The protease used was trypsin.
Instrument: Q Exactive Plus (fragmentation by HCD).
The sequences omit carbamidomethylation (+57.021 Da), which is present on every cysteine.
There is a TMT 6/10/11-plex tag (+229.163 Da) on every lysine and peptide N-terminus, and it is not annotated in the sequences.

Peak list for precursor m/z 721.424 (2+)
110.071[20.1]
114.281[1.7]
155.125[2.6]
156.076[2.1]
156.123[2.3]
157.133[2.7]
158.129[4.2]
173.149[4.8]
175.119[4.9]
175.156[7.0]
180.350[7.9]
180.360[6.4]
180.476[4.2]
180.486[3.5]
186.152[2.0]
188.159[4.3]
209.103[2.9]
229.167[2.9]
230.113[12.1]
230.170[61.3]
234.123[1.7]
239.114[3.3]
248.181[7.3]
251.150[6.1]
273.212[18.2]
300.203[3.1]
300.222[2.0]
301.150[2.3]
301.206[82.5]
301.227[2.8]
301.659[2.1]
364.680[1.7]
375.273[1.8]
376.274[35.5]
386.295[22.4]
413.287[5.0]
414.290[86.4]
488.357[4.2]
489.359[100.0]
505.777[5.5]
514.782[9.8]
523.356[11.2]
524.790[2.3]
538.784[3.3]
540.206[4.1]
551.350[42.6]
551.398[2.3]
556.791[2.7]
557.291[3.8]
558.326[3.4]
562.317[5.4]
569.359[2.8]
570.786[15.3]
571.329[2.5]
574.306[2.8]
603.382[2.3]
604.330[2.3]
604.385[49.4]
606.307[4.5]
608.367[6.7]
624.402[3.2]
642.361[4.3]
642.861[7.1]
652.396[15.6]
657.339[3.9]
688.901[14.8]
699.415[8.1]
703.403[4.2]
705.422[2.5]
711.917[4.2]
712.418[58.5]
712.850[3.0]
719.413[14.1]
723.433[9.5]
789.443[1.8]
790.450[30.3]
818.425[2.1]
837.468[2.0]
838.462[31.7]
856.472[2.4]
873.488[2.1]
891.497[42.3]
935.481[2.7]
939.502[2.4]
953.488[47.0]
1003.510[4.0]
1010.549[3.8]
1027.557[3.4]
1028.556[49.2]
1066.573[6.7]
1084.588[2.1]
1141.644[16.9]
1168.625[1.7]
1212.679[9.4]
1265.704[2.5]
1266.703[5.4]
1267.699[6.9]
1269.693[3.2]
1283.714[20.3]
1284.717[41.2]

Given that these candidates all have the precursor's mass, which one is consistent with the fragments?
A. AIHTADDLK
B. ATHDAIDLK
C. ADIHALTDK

The peptide is AIHTADDLK (A). Count of matched b and y ions: 18 for A, 9 for B and 6 for C.

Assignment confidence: very strong, 99%
Fragment matches:
489.36  y2
414.29  b2
301.21  b1
230.17  tag ion
712.42  precursor-H2O++
604.39  y3
1028.56  y7
953.49  b7
551.35  b3
891.50  y6
376.27  y1
838.46  b6
790.45  y5
386.30  a2
110.07  imm H
273.21  a1
1141.64  y8
652.40  b4
719.41  y4
523.36  a3
514.78  y7++
723.43  b5
1066.57  b8
251.15  int IH
505.78  y7-H2O++
562.32  y8-H2O++
1010.55  y7-H2O
239.11  int HT
624.40  a4
935.48  b7-H2O
571.33  y8++
705.42  b5-H2O
873.49  y6-H2O